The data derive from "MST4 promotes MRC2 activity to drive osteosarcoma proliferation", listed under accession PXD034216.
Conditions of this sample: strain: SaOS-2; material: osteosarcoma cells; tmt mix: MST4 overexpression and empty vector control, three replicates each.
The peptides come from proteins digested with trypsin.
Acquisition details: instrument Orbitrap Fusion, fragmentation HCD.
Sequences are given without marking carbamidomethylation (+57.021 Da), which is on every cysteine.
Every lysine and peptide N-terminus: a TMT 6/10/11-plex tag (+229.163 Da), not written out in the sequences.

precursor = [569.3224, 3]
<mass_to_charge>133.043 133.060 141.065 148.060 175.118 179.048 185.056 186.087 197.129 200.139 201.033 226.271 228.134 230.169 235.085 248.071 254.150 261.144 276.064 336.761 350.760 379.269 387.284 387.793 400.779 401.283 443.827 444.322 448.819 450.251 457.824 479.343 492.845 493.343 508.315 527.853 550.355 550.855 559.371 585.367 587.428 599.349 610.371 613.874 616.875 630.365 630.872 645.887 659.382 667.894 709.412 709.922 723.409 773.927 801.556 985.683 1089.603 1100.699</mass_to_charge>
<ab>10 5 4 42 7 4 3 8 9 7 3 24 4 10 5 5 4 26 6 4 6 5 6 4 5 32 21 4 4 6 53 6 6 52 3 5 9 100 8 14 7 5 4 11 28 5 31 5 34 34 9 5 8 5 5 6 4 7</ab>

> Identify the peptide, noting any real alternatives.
{"KITIADCGQLE": "very strong, 99%"}

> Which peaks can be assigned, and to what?
133.043 is C(cam) immonium | 148.060 is y1 | 186.087 is internal GQ | 230.169 is tag ion | 248.071 is internal DC-CO | 261.144 is y2 | 276.064 is internal DC | 350.760 is b2²⁺ | 401.283 is b3²⁺ | 448.819 is b4-H2O²⁺ | 457.824 is b4²⁺ | 493.343 is b5²⁺ | 550.855 is b6²⁺ | 587.428 is b1 | 630.872 is b7²⁺ | 659.382 is b8²⁺ | 723.409 is b9²⁺ | 801.556 is b3 | 985.683 is b5 | 1100.699 is b6

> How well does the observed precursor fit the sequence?
The calculated m/z comes out at 569.3235, for an error of -1.9 ppm.

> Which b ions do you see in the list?
b1, b2, b3, b4, b5, b6, b7, b8 and b9.